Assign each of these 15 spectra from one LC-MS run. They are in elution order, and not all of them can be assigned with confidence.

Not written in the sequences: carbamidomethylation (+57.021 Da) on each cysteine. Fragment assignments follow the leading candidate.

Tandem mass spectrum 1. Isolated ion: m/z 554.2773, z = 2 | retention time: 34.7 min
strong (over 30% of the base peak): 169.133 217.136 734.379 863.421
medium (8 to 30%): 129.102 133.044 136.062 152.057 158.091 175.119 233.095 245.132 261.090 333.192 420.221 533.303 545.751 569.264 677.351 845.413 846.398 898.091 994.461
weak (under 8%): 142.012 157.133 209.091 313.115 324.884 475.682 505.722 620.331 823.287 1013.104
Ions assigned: {"y1+": 175.119, "y3+": 333.192, "y4+": 420.221, "y5+": 533.303, "y6+": 620.331, "y7+": 677.351, "y8+": 734.379, "y9+": 863.421, "y10+": 994.461, "b2+": 245.132, "y1-NH3+": 158.091, "y9-H2O+": 845.413, "y9-NH3+": 846.398, "a2+": 217.136, "ME-CO internal": 233.095, "ME internal": 261.090}
Proposed peptide: LMEGGSLSTGR
Conf.: high
Elemental formula: C44H78N14O17S
Intensity explained: 64%
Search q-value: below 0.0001

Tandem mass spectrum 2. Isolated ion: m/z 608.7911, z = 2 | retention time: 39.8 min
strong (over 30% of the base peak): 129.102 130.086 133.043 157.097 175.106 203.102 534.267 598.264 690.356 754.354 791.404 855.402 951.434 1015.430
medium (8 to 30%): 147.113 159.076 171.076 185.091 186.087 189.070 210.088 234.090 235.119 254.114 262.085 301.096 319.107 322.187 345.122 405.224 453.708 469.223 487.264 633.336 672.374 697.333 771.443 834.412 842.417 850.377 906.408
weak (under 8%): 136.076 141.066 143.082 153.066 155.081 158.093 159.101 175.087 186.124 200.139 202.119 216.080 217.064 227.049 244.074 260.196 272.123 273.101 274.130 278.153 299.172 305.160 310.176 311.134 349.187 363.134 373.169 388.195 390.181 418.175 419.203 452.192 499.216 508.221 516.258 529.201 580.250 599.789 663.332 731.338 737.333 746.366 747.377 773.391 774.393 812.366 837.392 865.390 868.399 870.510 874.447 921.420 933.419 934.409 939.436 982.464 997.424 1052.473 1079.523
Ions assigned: {"y1+": 147.113, "y2+": 278.153, "y3+": 349.187, "y7+": 812.366, "y9+": 982.464, "y10+": 1079.523, "b2+": 235.119, "b4+": 405.224, "b8+": 868.399, "b9+": 939.436, "y1-H2O+": 129.102, "y1-NH3+": 130.086, "b3-H2O+": 274.130, "b8-H2O+": 850.377, "b9-H2O+": 921.420, "b10-H2O+": 1052.473, "precursor-H2O++": 599.789, "imm Y": 136.076}
Proposed peptide: HPGINYADAMK
Conf.: fairly high
Elemental formula: C53H81N15O16S
Intensity explained: 18%
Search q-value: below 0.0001

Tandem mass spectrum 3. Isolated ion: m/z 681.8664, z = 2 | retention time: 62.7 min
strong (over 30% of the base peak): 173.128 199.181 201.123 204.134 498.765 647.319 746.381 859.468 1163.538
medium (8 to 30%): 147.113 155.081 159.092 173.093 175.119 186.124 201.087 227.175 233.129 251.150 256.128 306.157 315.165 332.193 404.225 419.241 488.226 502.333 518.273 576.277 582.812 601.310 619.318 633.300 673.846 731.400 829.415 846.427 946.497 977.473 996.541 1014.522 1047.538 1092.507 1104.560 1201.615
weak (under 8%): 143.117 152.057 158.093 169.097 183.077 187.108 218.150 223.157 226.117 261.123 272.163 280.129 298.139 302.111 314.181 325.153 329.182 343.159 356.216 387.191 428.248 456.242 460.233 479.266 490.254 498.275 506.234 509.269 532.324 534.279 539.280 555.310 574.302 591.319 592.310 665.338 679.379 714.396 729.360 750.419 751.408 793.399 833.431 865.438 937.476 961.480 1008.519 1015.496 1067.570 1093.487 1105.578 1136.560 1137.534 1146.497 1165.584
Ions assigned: {"y1+": 147.113, "y2+": 218.150, "y4+": 509.269, "y6+": 679.379, "y7+": 750.419, "y8+": 865.438, "y11+": 1136.560, "b2+": 227.175, "b3+": 356.216, "y2-NH3+": 201.123, "y3-NH3+": 329.182, "y9-NH3++": 460.233, "a2+": 199.181}
Proposed peptide: LIEAADAGLYQAK
Conf.: fairly high
Elemental formula: C61H99N15O20
Intensity explained: 12%
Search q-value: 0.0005
Likely co-fragmented peptide: EAPAHLIDWQGK (2+), giving b2+ 201.087, y2+ 204.134, b3+ 298.139, y3+ 332.193, b5+ 506.234, y4+ 518.273, b6+ 619.318, y5+ 633.300, y6+ 746.381, y7+ 859.468, y9+ 1067.570

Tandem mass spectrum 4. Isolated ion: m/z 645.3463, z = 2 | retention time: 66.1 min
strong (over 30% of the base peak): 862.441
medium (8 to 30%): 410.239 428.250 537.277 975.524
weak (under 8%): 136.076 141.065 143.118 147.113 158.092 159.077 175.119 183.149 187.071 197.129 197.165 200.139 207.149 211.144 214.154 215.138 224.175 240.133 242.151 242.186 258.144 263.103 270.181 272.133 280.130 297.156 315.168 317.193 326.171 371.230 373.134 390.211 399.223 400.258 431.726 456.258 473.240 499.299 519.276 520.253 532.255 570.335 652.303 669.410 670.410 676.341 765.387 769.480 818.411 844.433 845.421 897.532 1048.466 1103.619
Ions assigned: {"y1+": 175.119, "y3+": 390.211, "y4+": 537.277, "y5+": 652.303, "y6+": 765.387, "y7+": 862.441, "y7++": 431.726, "y8+": 975.524, "y9+": 1103.619, "b2+": 187.071, "b3+": 315.168, "b4+": 428.250, "y1-NH3+": 158.092, "y2-NH3+": 272.133, "y4-NH3+": 520.253, "y7-H2O+": 844.433, "y7-NH3+": 845.421, "b3-H2O+": 297.156, "b4-H2O+": 410.239, "a2+": 159.077, "a4+": 400.258, "LP-CO internal": 183.149, "LP internal": 211.144, "EK-H2O internal": 240.133, "KL internal": 242.186, "EK internal": 258.144, "DF internal": 263.103, "PID internal": 326.171, "EKL internal": 371.230, "PIDF internal": 473.240}
Proposed peptide: GEKLPIDFTNR
Conf.: high
Elemental formula: C57H92N16O18
Intensity explained: 82%
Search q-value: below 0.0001

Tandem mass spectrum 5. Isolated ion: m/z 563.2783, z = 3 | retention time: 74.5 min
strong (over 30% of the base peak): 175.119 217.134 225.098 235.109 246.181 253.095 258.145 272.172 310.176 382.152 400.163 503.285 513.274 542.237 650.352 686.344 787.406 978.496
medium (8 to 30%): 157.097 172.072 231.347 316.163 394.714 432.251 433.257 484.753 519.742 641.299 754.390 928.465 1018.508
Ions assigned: {"y2+": 246.181, "y4+": 432.251, "y5+": 503.285, "y6+": 650.352, "y7+": 787.406, "b3+": 400.163, "b9++": 519.742, "b3-H2O+": 382.152, "a2+": 235.109}
Proposed peptide: FDHSPFAVHFAGEVK
Conf.: fairly high
Elemental formula: C80H110N20O21
Intensity explained: 34%
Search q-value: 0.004

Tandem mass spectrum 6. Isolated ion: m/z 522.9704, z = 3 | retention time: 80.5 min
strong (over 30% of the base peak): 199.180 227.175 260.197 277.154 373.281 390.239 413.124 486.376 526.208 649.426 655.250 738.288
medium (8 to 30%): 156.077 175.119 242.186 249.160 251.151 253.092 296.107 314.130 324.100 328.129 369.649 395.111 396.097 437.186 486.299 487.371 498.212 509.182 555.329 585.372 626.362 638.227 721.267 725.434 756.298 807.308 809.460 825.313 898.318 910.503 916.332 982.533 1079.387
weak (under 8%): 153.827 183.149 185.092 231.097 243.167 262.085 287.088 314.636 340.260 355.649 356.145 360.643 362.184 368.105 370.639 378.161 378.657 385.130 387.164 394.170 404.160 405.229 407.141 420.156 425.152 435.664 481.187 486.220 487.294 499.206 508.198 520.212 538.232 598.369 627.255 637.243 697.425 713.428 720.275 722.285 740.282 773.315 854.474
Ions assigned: {"y1+": 175.119, "y4+": 486.299, "y5+": 585.372, "y6+": 713.428, "b5+": 555.329, "b6+": 626.362, "b7+": 725.434, "b8+": 854.474, "b9+": 982.533, "b3-H2O++": 156.077, "a6+": 598.369}
Proposed peptide: RDGILAVEQVPLTR
Conf.: fairly high
Elemental formula: C68H119N21O21
Intensity explained: 10%
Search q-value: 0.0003
Likely co-fragmented peptide: CDHLETCYLLLK (3+), giving y2+ 260.197, y3+ 373.281, b3+ 413.124, b4+ 526.208, y5+ 649.426, b5+ 655.250, b6+ 756.298, y6+ 809.460, y7+ 910.503, b7+ 916.332, b8+ 1079.387

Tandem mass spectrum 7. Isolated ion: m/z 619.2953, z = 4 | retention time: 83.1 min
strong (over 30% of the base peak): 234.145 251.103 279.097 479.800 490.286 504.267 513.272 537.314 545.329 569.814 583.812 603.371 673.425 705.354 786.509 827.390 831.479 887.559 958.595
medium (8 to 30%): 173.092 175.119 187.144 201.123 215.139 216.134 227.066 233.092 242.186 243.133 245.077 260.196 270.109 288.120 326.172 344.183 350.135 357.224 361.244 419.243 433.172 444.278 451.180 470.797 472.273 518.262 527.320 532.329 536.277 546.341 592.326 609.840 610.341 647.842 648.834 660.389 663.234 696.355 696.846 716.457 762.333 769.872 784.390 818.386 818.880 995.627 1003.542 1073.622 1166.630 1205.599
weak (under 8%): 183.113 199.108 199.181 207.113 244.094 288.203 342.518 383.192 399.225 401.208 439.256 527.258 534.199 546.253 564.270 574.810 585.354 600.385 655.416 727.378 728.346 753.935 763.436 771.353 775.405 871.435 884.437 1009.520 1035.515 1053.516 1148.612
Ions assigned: {"y1+": 175.119, "y2+": 288.203, "y3+": 419.243, "y4+": 532.329, "y5+": 660.389, "y6+": 775.405, "y11+": 1205.599, "b4+": 534.199, "b5+": 663.234, "b13++": 771.353, "y18-H2O++": 1035.515, "b13-H2O++": 762.333}
Proposed peptide: RDDM(+15.99)EVAIWHGQSASDQLMLR
Conf.: fairly high
Elemental formula: C103H164N32O35S2
Intensity explained: 6%
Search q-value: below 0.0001

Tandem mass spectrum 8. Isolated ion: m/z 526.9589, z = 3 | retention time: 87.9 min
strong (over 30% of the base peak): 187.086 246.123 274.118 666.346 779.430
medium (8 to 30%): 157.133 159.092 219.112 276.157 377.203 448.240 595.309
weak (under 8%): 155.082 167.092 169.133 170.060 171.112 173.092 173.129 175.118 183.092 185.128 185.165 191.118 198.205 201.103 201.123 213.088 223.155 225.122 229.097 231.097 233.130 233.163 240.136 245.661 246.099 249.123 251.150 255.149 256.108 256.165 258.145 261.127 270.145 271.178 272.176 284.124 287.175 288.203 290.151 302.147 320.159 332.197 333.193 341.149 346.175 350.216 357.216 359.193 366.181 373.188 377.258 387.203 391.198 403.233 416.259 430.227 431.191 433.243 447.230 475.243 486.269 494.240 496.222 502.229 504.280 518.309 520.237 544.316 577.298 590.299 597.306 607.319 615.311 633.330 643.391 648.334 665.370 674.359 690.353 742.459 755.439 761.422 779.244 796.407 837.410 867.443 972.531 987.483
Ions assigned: {"y1+": 175.118, "y2+": 288.203, "y3+": 416.259, "y4+": 544.316, "y5+": 643.391, "y6+": 742.459, "y8+": 972.531, "b2+": 251.150, "b3+": 366.181, "b4+": 494.240, "b5+": 607.319, "b7+": 837.410, "y2-NH3+": 271.178, "b5-NH3+": 590.299, "b6-H2O+": 690.353, "b6-NH3++": 346.175, "a2+": 223.155}
Proposed peptide: HIDQITEVVQQIR
Conf.: fairly high
Elemental formula: C68H115N21O22
Intensity explained: 6%
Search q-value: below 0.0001
Likely co-fragmented peptide: SWLAFATEK (2+), giving b2+ 274.118, y2+ 276.157, y3+ 377.203, b3+ 387.203, y4+ 448.240, y5+ 595.309, y6+ 666.346, y7+ 779.430

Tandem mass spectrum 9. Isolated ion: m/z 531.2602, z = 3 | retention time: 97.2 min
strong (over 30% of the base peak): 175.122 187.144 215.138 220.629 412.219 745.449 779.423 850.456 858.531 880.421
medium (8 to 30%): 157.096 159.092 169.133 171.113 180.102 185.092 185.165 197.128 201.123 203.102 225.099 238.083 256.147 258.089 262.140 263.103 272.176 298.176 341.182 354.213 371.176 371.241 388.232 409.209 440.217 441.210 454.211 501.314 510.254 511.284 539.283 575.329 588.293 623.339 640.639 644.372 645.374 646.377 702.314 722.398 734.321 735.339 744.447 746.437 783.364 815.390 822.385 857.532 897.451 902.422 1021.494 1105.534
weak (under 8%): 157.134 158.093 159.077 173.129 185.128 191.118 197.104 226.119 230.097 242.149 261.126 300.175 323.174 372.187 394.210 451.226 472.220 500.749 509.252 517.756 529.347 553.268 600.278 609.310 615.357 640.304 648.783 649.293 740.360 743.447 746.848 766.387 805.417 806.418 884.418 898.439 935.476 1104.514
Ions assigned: {"y1+": 175.122, "y3+": 451.226, "y3++": 226.119, "y4+": 588.293, "y6+": 822.385, "y7+": 935.476, "b2+": 300.175, "y1-NH3+": 158.093, "a2+": 272.176, "imm W": 159.092}
Proposed peptide: LWDNQLSFHFER
Conf.: fairly high
Elemental formula: C74H102N20O20
Intensity explained: 8%
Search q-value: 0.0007

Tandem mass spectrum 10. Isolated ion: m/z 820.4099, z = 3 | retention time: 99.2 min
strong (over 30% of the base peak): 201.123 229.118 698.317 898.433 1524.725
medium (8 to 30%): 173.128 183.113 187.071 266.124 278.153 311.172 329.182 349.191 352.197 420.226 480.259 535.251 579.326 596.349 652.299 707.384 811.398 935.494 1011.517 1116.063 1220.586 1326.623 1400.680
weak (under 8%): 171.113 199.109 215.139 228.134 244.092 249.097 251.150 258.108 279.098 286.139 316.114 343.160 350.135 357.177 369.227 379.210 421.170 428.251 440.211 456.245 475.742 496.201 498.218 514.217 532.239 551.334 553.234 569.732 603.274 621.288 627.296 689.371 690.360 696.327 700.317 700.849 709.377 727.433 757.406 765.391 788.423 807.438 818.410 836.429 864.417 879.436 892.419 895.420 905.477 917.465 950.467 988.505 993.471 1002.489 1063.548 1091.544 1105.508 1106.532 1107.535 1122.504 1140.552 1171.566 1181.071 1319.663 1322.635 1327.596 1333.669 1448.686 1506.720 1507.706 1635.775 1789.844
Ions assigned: {"y2+": 278.153, "y3+": 349.191, "y4+": 420.226, "y5+": 535.251, "y6+": 698.317, "y7+": 811.398, "y8+": 898.433, "y9+": 1011.517, "y10+": 1140.552, "y12+": 1326.623, "y14+": 1524.725, "y16+": 1789.844, "y16++": 895.420, "y18++": 1002.489, "y21++": 1116.063, "b2+": 229.118, "b3+": 286.139, "b4+": 343.160, "b5+": 456.245, "b8+": 807.438, "b9+": 935.494, "b13+": 1319.663, "b14+": 1448.686, "b21++": 1091.544, "y14-H2O+": 1506.720, "y14-NH3+": 1507.706, "y15-NH3+": 1635.775, "y21-NH3++": 1107.535, "y22-H2O++": 1171.566, "a2+": 201.123, "a5+": 428.251, "GI internal": 171.113, "EG internal": 187.071, "PT internal": 199.109, "IT internal": 215.139, "GGI internal": 228.134, "EGG internal": 244.092, "LH internal": 251.150, "DAA internal": 258.108, "HQ internal": 266.124, "YD internal": 279.098, "GEE internal": 316.114, "GGIT internal": 329.182, "YDA internal": 350.135, "TLH internal": 352.197, "EGGI internal": 357.177, "LHQ internal": 379.210, "YDAA internal": 421.170, "TLHQ internal": 480.259, "PTGEE internal": 514.217, "PTGEEL internal": 627.296}
Proposed peptide: VEGGITLHQPTGEELSIYDAAMK
Conf.: high
Elemental formula: C107H171N27O37S
Intensity explained: 67%
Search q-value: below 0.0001

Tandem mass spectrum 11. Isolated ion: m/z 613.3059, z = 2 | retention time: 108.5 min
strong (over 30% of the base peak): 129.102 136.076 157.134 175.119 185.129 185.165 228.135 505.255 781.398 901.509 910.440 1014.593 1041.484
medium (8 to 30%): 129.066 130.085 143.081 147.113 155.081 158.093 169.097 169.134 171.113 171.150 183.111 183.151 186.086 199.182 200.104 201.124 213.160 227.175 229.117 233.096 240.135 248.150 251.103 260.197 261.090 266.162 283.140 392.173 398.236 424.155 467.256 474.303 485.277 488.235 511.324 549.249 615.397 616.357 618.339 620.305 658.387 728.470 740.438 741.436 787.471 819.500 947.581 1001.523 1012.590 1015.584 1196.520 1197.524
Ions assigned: {"y1+": 175.119, "y3+": 392.173, "y4+": 505.255, "y5+": 618.339, "y6+": 781.398, "y7+": 910.440, "y8+": 1041.484, "b2+": 185.129, "y1-NH3+": 158.093, "y4-NH3+": 488.235, "a2+": 157.134, "MEY internal": 424.155, "imm Y": 136.076}
Proposed peptide: ALMEYLLCGR
Conf.: high
Elemental formula: C53H88N14O15S2
Intensity explained: 31%
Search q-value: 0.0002

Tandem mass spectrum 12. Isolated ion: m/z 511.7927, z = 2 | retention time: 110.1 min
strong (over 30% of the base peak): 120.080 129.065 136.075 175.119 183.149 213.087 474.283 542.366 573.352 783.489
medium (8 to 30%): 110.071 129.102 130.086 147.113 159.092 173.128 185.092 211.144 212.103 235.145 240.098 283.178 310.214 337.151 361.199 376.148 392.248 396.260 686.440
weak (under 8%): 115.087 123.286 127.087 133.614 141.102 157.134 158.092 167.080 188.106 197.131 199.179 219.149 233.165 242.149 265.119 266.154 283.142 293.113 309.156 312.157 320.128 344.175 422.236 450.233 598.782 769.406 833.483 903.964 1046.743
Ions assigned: {"y1+": 175.119, "y2+": 361.199, "y3+": 474.283, "y4+": 573.352, "y5+": 686.440, "y6+": 783.489, "y6++": 392.248, "b2+": 240.098, "b3+": 337.151, "b4+": 450.233, "y1-NH3+": 158.092, "y2-NH3+": 344.175, "b3-NH3+": 320.128, "a2+": 212.103, "a3+": 309.156, "PLV internal": 310.214, "imm W": 159.092}
Proposed peptide: (-17.03)-QQPLVIWR
Conf.: high
Elemental formula: C49H75N13O11
Intensity explained: 32%
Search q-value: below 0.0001

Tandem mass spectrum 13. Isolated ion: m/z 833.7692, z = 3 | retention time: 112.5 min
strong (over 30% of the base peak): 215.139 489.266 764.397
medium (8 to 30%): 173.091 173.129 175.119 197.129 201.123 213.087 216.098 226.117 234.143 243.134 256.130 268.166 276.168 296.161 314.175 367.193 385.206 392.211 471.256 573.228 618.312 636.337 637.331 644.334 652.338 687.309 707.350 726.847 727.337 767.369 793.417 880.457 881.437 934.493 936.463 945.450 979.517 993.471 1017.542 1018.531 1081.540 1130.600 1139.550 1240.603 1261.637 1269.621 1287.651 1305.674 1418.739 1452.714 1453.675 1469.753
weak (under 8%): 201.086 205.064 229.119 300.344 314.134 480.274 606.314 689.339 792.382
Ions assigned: {"y2+": 234.143, "y4+": 392.211, "y5+": 489.266, "y6+": 636.337, "y8+": 764.397, "y10+": 934.493, "y11+": 1081.540, "b2+": 243.134, "b3+": 314.175, "b4+": 385.206, "b8+": 793.417, "b13+": 1305.674, "b14+": 1418.739, "y5-H2O+": 471.256, "b3-H2O+": 296.161, "b4-H2O+": 367.193, "b5-H2O+": 480.274, "b13-H2O+": 1287.651, "b13-H2O++": 644.334, "a2+": 215.139, "VT-CO internal": 173.129, "PV internal": 197.129, "VT internal": 201.123, "M(+15.99)G internal": 205.064, "TN internal": 216.098, "PGT internal": 256.130}
Proposed peptide: ELAALTGHPVTNTLM(+15.99)GLGAFPGTSK
Conf.: high
Elemental formula: C110H179N29O35S
Intensity explained: 52%
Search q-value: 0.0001

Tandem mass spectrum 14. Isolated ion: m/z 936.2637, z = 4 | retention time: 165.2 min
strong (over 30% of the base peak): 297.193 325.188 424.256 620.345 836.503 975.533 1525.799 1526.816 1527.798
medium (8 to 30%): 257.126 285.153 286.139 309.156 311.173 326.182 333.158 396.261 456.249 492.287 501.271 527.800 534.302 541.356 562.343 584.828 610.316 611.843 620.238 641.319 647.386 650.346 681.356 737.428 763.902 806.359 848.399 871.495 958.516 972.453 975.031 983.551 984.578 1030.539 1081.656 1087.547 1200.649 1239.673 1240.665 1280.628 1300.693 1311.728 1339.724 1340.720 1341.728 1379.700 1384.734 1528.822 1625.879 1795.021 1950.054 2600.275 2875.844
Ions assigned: {"y8+": 871.495, "y9+": 958.516, "y10+": 1087.547, "y11+": 1200.649, "y12++": 650.346, "y14+": 1525.799, "y19++": 975.031, "b4+": 456.249, "b7+": 737.428, "b8+": 836.503, "b9+": 983.551, "b9++": 492.287, "b10++": 527.800, "b11++": 584.828, "b12+": 1239.673, "b12++": 620.345, "b30++": 1528.822, "y20-NH3++": 1030.539, "b6-NH3++": 325.188, "b12-NH3++": 611.843, "ANA internal": 257.126, "NAV internal": 285.153, "FAN internal": 333.158, "PGAVV internal": 424.256, "y19++ iso1": 975.533, "b12+ iso1": 1240.665}
Proposed peptide: EIGRLPAVFANAVVDLQPGAVVPEVLESANGFHVVK
Conf.: fairly high
Elemental formula: C171H273N45O49
Intensity explained: 51%
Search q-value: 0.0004

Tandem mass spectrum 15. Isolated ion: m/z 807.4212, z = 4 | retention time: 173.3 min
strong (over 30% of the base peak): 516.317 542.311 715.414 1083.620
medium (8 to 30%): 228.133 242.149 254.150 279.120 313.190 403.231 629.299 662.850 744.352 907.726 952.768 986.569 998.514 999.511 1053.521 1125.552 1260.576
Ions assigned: {"y4+": 403.231, "y5+": 516.317, "y7+": 715.414, "y10+": 986.569, "y11+": 1083.620, "y11++": 542.311, "QV internal": 228.133, "QI internal": 242.149, "MF internal": 279.120, "LAQ internal": 313.190, "PAMTDL internal": 629.299}
Proposed peptide: GAAPAMTDLLAGQVNLMFDNLPSALAQIQAGK
Conf.: low

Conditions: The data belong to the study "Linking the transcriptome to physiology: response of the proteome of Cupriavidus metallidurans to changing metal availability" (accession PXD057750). Sampled organism(s): Cupriavidus metallidurans CH34. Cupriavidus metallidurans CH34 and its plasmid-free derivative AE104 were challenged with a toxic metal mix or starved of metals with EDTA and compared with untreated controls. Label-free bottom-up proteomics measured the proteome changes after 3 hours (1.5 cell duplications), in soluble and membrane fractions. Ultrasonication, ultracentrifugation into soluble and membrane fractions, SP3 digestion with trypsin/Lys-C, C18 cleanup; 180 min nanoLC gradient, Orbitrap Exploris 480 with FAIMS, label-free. Sample details: medium: Tris-buffered mineral salt medium with sodium gluconate. Protease used: trypsin. MS/MS on Orbitrap Exploris 480, fragmentation by HCD.